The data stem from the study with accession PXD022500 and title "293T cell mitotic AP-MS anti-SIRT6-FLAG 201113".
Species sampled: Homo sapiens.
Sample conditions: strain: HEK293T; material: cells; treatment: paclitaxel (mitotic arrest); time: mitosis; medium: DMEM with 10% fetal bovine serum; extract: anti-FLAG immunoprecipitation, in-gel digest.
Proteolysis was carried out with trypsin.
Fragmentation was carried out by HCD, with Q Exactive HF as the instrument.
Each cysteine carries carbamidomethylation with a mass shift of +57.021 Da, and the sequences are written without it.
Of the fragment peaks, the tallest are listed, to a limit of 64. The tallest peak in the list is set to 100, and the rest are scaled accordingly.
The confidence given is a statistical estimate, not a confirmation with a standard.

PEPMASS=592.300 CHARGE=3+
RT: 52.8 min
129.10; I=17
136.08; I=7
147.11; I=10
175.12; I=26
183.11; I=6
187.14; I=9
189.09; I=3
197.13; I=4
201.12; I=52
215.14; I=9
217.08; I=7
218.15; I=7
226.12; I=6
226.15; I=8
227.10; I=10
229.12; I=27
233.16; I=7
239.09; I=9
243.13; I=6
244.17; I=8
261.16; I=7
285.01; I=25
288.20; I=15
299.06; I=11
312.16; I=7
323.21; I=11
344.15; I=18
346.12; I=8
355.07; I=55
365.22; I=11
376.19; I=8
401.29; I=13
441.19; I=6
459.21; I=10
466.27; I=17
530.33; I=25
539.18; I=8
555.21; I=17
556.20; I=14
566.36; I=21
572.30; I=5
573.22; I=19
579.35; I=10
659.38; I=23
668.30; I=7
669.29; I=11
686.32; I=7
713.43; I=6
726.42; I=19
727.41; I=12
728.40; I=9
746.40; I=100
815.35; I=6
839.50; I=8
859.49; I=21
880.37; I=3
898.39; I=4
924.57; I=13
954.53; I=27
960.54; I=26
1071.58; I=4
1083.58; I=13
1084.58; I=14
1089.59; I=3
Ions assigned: y1 = 175.12, y2 = 288.20, y3 = 401.29, y4 = 530.33, y5 = 659.38, y6 = 746.40, y7 = 859.49, y8 = 960.54, y9 = 1089.59, b5 = 573.22, b6 = 686.32, b7 = 815.35, y6-H2O = 728.40, y9-H2O = 1071.58, b5-H2O = 555.21, b5-NH3 = 556.20, b6-H2O = 668.30, b6-NH3 = 669.29, b8-H2O = 898.39, SEE internal = 346.12, DLET internal = 459.21
Call: QSNQDLETLSEELIR
Probability: 0.99
Runners-up: none
Mods: none | Theoretical neutral mass: 1773.8745 Da | Share of listed intensity explained: 40% | Source protein: Protein Daple (CCDC88C, Q9P219) | Protein positions: 522-536 | Species: Homo sapiens | Stretches of unproven order: Q1-D5